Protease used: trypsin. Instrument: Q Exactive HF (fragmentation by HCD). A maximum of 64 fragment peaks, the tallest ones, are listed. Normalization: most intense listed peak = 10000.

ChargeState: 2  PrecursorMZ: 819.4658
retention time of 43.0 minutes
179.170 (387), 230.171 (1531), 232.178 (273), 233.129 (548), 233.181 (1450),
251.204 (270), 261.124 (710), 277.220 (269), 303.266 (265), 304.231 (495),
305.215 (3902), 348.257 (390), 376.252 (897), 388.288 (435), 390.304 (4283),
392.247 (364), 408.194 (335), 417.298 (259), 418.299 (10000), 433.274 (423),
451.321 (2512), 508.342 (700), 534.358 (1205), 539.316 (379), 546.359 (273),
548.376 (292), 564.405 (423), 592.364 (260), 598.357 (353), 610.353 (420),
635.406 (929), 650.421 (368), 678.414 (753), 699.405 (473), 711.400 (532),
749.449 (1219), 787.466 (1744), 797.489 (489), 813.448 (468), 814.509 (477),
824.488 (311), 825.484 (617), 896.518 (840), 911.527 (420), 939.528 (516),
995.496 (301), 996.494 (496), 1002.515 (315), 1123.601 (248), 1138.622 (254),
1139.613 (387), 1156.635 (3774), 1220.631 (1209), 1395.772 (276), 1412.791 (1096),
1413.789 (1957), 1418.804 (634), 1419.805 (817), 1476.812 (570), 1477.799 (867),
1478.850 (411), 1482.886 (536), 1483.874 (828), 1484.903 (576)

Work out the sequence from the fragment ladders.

The precursor has m/z 819.4658 and charge 2+, which gives a neutral mass of 1636.917 Da.

From a start of water plus a proton (19.018), the y ions read from the C-terminal end:
y1 451.321: +432.303 = K(+304.21)
y2 598.357: +147.036 = M(+15.99)
y3 699.405: +101.048 = T
y4 813.448: +114.043 = N
y(n) 1220.631: +407.183 = unidentified residues
End of the y ladder to MH+: 417.29 = L/I with the terminal +304.21

b series read N-terminus first; origin at a proton (1.007):
b1 418.299: +417.292 = L/I with the terminal +304.21
b3 678.414: +260.115 = maybe L/I + M(+15.99), or P + Y; order not shown
b4 825.484: +147.070 = F
b5 939.528: +114.044 = N
Last b ion to MH+ minus water: 680.39 = unidentified residues

From these steps alone: (tmtpro)-L<260.115>FNTM(ox)K(tmtpro). I and L are not distinguished.

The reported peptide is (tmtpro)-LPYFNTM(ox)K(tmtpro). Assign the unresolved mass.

- PY: calculated 260.116, observed 260.115
Calculated mass 1636.914 Da; observed 1636.917 Da.

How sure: 0.99
Fragment ions:
| m/z | ion |
|---|---|
| 305.215 | cleaved tag |
| 390.304 | a1 |
| 408.194 | internal PYF |
| 418.299 | b1 |
| 451.321 | y1 |
| 534.358 | y2-CH4SO |
| 598.357 | y2 |
| 635.406 | y3-CH4SO |
| 650.421 | a3 |
| 678.414 | b3 |
| 699.405 | y3 |
| 749.449 | y4-CH4SO |
| 787.466 | p-CH4SO(2+) |
| 797.489 | a4 |
| 813.448 | y4 |
| 825.484 | b4 |
| 896.518 | y5-CH4SO |
| 911.527 | a5 |
| 939.528 | b5 |
| 1156.635 | y7-CH4SO |
| 1220.631 | y7 |